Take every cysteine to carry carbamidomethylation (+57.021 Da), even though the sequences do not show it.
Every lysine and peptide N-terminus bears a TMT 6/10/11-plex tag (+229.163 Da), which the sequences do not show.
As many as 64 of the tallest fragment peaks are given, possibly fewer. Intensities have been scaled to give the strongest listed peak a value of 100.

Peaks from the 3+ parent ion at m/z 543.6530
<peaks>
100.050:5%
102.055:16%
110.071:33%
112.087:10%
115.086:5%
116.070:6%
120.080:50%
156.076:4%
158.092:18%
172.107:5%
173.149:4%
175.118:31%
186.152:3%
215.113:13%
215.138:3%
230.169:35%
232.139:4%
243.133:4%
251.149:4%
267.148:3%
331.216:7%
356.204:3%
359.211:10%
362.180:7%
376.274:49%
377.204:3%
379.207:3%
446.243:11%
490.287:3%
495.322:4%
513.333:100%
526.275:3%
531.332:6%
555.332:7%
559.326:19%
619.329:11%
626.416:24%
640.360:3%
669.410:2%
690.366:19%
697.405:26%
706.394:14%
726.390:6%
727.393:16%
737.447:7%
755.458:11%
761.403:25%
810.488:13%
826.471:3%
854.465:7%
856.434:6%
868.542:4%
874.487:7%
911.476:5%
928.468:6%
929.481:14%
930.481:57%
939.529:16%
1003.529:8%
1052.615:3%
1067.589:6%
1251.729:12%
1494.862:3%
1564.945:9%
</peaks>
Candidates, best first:
* M[Oxidation]LEAALELHK | 0.99
Modified residues: oxidation on M1; Elemental formula: C67[13C]8H127N15[15N]2O20S; Theoretical neutral mass: 1627.9373 Da; Error: -0.1 ppm; Explained intensity: 51%; Bonds covered: 9 of 9; Measured neutral mass: 1627.937 Da; Residues the ladder does not order: none
Marked peaks: 102.055 [Imm-E], 110.071 [Imm-H], 230.169 [cleaved tag], 376.274 [y1], 377.204 [b1], 490.287 [b2], 495.322 [y2-18], 513.333 [y2], 555.332 [b3-64], 619.329 [b3], 626.416 [y3], 690.366 [b4], 697.405 [b5-64], 737.447 [y4-18], 755.458 [y4], 761.403 [b5], 810.488 [b6-64], 868.542 [y5], 874.487 [b6], 939.529 [b7-64], 1003.529 [b7], 1052.615 [b8-64]

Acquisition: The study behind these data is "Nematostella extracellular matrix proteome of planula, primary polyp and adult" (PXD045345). The biological source of the sample is Nematostella vectensis. Conditions of this sample: material: decellularized mesoglea (extracellular matrix). The proteins underwent trypsin digestion. Spectra were acquired on Q Exactive.